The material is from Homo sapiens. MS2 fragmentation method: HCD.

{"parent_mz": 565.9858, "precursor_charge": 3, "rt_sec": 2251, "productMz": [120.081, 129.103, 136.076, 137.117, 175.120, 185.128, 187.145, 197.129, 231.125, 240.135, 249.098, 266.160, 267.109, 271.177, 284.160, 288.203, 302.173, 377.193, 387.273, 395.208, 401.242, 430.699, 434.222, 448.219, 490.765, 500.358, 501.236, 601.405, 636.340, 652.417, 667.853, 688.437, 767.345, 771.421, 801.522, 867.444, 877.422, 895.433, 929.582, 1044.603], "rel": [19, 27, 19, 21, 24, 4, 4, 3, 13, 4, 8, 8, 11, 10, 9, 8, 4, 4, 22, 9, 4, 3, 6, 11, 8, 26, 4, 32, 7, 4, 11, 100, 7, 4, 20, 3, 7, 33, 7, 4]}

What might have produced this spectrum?
* KHEKEDGAISTIVLR	high, 99%

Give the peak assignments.
m/z 175.120: y1
m/z 185.128: int. AI
m/z 249.098: int. HE-H2O
m/z 266.160: b2
m/z 267.109: int. HE
m/z 271.177: y2-NH3
m/z 284.160: int. IST-H2O
m/z 288.203: y2
m/z 302.173: int. IST
m/z 377.193: b3-H2O
m/z 387.273: y3
m/z 395.208: b3
m/z 401.242: int. STIV
m/z 448.219: b8(2+)
m/z 500.358: y4
m/z 601.405: y5
m/z 688.437: y6
m/z 801.522: y7
m/z 877.422: b8-H2O
m/z 895.433: b8
m/z 929.582: y9
m/z 1044.603: y10